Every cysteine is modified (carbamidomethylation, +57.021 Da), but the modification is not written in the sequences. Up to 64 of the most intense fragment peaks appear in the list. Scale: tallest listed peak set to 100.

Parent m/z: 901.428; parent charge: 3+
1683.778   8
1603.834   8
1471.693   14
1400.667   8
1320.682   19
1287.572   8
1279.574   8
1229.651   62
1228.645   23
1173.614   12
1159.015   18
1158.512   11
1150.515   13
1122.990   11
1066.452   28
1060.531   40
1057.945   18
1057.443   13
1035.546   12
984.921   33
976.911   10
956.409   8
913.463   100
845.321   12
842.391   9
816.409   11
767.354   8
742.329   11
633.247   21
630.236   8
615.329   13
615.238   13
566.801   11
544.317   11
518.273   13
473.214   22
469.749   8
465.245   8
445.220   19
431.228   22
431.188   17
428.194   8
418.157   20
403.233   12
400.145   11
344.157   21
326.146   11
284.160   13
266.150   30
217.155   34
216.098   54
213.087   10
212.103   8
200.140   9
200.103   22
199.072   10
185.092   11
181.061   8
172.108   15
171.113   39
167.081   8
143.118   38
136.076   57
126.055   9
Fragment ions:
imm Y: 136.076
b2-NH3: 199.072
b2: 216.098
y2: 217.155
b3-H2O: 326.146
b3: 344.157
int(QSSD): 418.157
b4: 431.188
b6-H2O: 615.238
b6: 633.247
int(PNCVDR): 742.329
b8: 845.321
b17²⁺: 956.409
b18²⁺: 984.921
b19-H2O²⁺: 1057.443
b19-NH3²⁺: 1057.945
b19²⁺: 1066.452
b20²⁺: 1122.990
b21²⁺: 1158.512
b21²⁺ M+1: 1159.015
Proposed sequence: SQQSSDPDPNCVDRPVEGYLAVAVV
Confidence in the match: 0.90
Other contenders: none in contention
Mods: only the fixed ones | Molecular formula: C114H180N32O42S | Calculated monoisotopic mass: 2701.2654 Da | Matched intensity: 36% | Cleavages seen: 11 of 24 | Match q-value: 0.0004 | Protein match: Lactotransferrin (LTF, P02788) | Protein positions: 436-460 | Organism: Homo sapiens | Neutral mass: 2701.262 Da | Residues whose order the peaks leave open: S1-Q2, S5-D6, P7-D8, P9-E17, V22-A23

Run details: The sample was prepared from Homo sapiens. Sample details: material: sputum. The proteins had been digested by trypsin. What were the spectra measured on? Q Exactive HF.